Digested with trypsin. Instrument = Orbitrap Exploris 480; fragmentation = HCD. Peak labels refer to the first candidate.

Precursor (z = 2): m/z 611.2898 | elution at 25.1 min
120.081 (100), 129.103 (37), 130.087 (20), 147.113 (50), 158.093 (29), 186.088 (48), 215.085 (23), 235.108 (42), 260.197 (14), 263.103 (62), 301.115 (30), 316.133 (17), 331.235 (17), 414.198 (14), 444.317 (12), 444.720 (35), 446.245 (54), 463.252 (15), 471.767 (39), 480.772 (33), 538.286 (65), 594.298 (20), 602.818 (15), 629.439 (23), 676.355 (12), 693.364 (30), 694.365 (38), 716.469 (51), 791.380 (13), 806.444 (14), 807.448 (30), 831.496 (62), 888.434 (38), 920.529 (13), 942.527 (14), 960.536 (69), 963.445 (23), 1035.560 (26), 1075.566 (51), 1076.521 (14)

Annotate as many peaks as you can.
147.113 is y1 +K, 446.245 is y4 +PAM, 676.355 is y6 +MV, 791.380 is y7 +D, 888.434 is y8 +P, 444.720 is y8 2+, 129.103 is y1-H2O, 130.087 is y1-NH3, 215.085 is b2-H2O, 316.133 is b3-H2O

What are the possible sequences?
MTTPDMVPAMK
P(correct): 99%
Probable co-eluting peptide: NADLIVMGTTGK [z=2] - 186.088 is b2, 301.115 is b3, 414.198 is b4, 463.252 is y5, 693.364 is y7, 806.444 is y8